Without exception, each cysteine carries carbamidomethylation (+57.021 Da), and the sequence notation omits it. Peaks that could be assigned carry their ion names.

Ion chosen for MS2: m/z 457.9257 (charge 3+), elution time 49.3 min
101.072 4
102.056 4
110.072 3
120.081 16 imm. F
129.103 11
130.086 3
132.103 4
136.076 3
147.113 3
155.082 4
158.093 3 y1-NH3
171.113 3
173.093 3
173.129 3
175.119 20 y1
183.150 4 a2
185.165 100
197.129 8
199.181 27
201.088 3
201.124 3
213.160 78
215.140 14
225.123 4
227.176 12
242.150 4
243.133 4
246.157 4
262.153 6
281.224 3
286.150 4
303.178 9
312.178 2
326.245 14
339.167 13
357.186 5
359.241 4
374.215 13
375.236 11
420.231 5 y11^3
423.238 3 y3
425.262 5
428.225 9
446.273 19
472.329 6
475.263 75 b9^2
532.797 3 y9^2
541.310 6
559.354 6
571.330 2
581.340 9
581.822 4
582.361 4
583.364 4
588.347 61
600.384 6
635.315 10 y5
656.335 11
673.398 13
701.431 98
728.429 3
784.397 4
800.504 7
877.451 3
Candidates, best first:
1. LPPTSLKPDTFR (tentative, 50%)
Further peaks fit a co-eluting peptide: LVIITAGAR (2+), giving 213.16 b2, 246.16 y2, 303.18 y3, 326.25 b3, 374.22 y4, 588.35 y6, 701.43 y7, 800.50 y8

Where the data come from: The sample was taken from Homo sapiens. Sample details: time: 1 h; method: label-free. The peptides result from digestion with trypsin. Fragmentation was carried out by HCD.